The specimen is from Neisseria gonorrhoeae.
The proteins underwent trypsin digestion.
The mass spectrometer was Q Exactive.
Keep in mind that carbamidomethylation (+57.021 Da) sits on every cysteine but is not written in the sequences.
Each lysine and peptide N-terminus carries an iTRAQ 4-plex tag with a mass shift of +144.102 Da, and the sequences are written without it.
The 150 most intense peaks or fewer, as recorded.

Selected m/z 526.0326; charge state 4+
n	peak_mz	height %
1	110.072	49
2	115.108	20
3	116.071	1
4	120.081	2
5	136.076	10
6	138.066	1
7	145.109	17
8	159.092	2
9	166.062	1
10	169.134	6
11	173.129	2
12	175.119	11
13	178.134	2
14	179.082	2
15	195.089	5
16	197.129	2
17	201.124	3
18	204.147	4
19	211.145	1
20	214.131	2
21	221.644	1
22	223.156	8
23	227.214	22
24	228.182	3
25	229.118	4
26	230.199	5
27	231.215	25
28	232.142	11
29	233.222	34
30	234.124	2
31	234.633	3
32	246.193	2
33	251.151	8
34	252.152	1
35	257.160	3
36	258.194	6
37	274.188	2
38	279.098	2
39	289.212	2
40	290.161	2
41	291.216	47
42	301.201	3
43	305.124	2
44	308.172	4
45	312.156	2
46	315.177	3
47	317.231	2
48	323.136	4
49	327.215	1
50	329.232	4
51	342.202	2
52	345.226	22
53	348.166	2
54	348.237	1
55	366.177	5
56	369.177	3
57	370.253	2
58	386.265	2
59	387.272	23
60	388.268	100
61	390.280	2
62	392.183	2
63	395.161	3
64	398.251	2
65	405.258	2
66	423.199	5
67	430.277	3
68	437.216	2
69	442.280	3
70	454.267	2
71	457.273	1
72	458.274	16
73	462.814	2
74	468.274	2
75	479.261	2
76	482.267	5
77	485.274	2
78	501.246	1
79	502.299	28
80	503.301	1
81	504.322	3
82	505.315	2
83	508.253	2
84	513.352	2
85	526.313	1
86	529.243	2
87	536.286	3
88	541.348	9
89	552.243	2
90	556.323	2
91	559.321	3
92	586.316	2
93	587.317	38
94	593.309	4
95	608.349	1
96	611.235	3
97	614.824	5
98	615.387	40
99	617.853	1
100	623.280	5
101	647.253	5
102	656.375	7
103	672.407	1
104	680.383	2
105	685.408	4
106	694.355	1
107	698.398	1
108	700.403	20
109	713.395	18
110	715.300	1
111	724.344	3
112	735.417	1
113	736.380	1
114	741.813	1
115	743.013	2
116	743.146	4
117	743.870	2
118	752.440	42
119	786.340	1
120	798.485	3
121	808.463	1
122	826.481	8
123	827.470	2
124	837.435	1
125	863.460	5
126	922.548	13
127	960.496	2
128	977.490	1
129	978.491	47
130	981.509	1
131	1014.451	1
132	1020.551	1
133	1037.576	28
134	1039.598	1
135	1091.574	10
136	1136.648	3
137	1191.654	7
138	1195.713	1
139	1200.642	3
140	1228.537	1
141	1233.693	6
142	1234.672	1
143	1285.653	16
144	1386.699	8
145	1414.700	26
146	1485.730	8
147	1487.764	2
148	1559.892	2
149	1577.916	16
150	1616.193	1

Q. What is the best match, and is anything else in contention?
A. IAEELYDLHGEAIDPK
Estimated probability: 99%
Other candidates: -

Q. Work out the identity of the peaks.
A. y1 +K 291.22; y2 +P 388.27; b1 +I 258.19; b2 +A 329.23; b3 +E 458.27; b4 +E 587.32; b5 +L 700.40; b6 +Y 863.46; b7 +D 978.49; b8 +L 1091.57; b9^2+ +H 614.82; b10 +G 1285.65; b11 +E 1414.70; b12 +A 1485.73; y1-17 274.19; a1 230.20; a3 430.28; a4 559.32; a5 672.41; a11 1386.70; internal HG 195.09; internal DL-28 201.12; internal LH-28 223.16; internal DL 229.12; internal LH 251.15; internal YD 279.10; internal LHG 308.17; internal DLH 366.18; internal LYD 392.18; internal DLHG 423.20; internal LHGE 437.22; internal YDLH 529.24; immonium H 110.07; immonium Y 136.08; intact tag 145.11; reporter ion 115.11; internal LH isotope 252.15
Another precursor seems to contribute: SLPVDGLHIDLVR [z=3] - y1 175.12; b2 345.23; y3 387.27; b3 442.28; y4 502.30; b4 541.35; y5 615.39; b5 656.38; b6 713.40; y6 752.44; b7 826.48; y8 922.55; y9 1037.58; y10 1136.65; b10 1191.65; y11 1233.69